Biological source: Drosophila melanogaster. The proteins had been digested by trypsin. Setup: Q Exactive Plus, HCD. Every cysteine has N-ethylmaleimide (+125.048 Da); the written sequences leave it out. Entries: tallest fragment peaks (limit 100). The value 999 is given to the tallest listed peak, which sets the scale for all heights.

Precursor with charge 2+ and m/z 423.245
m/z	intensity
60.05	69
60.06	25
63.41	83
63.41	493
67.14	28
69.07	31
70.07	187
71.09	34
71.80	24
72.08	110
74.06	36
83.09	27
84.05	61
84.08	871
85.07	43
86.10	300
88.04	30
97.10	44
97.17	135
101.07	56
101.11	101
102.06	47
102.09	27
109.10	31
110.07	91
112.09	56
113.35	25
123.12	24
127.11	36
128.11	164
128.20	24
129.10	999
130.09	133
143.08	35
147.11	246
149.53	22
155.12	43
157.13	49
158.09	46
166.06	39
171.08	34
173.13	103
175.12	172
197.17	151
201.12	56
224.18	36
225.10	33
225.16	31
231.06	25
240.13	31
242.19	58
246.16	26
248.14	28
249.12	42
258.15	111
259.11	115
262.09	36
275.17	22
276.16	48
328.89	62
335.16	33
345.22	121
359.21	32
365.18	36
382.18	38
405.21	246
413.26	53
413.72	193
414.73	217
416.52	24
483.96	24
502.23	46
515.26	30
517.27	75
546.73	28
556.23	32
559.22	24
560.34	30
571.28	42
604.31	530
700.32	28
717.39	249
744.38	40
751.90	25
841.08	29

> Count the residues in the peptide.
8 residues in total.

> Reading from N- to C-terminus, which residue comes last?
That is arginine (R).

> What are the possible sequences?
KLSGDVAR (confidence 99%)

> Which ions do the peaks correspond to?
60.05: immonium S | 72.08: immonium V | 84.08: immonium K-NH3 | 86.10: immonium L/I | 88.04: immonium D | 101.11: a1 | 112.09: immonium R-NH3 | 158.09: y1-NH3 | 175.12: y1 | 224.18: b2-H2O | 225.16: b2-NH3 | 240.13: LSG-H2O internal | 242.19: b2 | 246.16: y2 | 258.15: LSG internal | 345.22: y3 | 414.73: precursor-NH3++ | 517.27: y5 | 604.31: y6 | 717.39: y7

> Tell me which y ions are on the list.
y1, y2, y3, y5, y6 and y7.